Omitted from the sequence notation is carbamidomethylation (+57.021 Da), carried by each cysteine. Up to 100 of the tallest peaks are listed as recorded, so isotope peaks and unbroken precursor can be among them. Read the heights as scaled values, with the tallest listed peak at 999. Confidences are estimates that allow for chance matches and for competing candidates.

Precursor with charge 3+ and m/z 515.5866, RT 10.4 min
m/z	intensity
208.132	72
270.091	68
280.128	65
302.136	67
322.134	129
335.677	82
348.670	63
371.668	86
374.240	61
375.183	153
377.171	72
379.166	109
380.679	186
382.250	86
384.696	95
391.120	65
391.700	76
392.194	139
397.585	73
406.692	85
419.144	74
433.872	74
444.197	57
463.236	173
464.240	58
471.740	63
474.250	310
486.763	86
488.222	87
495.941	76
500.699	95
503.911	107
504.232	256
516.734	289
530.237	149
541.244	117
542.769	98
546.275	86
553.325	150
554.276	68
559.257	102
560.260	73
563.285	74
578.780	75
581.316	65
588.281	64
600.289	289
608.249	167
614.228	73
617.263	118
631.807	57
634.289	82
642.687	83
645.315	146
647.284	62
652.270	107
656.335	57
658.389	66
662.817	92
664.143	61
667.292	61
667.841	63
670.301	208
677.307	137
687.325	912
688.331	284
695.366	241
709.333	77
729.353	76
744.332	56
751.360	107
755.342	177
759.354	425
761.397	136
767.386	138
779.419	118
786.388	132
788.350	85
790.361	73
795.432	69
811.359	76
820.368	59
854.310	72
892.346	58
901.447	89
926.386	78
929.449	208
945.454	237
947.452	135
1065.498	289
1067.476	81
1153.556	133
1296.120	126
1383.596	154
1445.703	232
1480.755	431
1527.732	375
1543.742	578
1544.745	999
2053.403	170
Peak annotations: 371.668 b7-NH3++ | 375.183 b3 | 384.696 y7-H2O++ | 392.194 y3 | 463.236 y4 | 464.240 y4 M+1 | 474.250 b4 | 581.316 b6-CH4SO | 600.289 y5 | 634.289 b12-NH3++ | 645.315 b6 | 670.301 y6-NH3 | 687.325 y6 | 688.331 y6 M+1 | 759.354 b7 | 786.388 y7 | 945.454 b9 | 1065.498 b10-NH3 | 1153.556 b11 | 1544.745 p
Peptide: RAM(ox)VGNNVSHAMNK
Assignment confidence: confident, 99%
Mods: oxidation on M3
Formula: C61H105N23O20S2
Mass error: +2.1 ppm
Protein: Large ribosomal subunit protein bL28 (rpmB, A5F9Z1)
Organism: Flavobacterium johnsoniae
Order not shown by the fragments: R1-M3, G5-N6, M12-K14

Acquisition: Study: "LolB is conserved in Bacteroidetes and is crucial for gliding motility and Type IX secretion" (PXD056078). The origin of the sample is Flavobacterium johnsoniae. Proteolytic enzyme: trypsin. Spectra from timsTOF Pro.